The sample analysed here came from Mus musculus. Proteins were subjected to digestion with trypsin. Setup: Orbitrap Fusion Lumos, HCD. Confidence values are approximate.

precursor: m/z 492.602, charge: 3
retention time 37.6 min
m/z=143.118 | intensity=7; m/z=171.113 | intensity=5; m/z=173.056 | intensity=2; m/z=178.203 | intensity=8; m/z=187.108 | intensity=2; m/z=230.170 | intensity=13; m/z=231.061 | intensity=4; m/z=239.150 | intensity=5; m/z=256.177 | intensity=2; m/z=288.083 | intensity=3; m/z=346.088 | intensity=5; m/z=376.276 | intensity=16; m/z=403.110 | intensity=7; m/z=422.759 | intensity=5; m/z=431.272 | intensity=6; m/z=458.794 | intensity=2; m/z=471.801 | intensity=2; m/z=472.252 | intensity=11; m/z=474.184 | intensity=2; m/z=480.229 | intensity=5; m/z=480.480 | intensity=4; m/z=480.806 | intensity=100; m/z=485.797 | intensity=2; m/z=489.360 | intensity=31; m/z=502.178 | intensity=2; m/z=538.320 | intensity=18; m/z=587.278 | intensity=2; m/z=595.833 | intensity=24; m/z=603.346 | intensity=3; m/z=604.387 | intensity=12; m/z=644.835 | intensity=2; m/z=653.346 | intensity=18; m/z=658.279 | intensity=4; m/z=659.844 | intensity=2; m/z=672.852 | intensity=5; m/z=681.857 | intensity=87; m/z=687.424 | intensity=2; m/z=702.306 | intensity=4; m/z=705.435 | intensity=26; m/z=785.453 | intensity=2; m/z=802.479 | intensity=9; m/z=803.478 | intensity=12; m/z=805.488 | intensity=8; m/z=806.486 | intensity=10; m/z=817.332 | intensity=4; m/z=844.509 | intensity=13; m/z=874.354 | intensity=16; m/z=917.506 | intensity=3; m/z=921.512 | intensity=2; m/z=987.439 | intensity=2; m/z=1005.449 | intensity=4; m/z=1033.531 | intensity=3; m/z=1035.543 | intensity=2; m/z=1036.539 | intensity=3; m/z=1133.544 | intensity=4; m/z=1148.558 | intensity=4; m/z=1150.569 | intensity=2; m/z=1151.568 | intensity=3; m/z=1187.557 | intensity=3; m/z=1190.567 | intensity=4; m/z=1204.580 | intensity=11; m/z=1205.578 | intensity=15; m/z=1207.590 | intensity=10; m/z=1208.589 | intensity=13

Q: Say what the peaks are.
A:
376.276: y1 +K[+229.1629]
489.360: y2 +L
604.387: y3 +D
705.435: y4 +T
431.272: y5++ +R
480.806: y6++ +V
538.320: y7++ +D
595.833: y8++ +D
653.346: y9++ +D
681.857: y10++ +G
171.113: b2 +LG
987.439: b9
687.424: y4-H2O
844.509: y5-NH3
422.759: y5-NH3++
471.801: y6-H2O++
644.835: y9-NH3++
672.852: y10-H2O++
143.118: a2
173.056: internal-GD
231.061: internal-DD
256.177: internal-VR
288.083: internal-GDD
346.088: internal-DDD
403.110: internal-GDDD
472.252: internal-DVRT
230.170: cleaved tag

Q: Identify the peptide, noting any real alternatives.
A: LGDDDVRTDLK[+229.1629] [99%]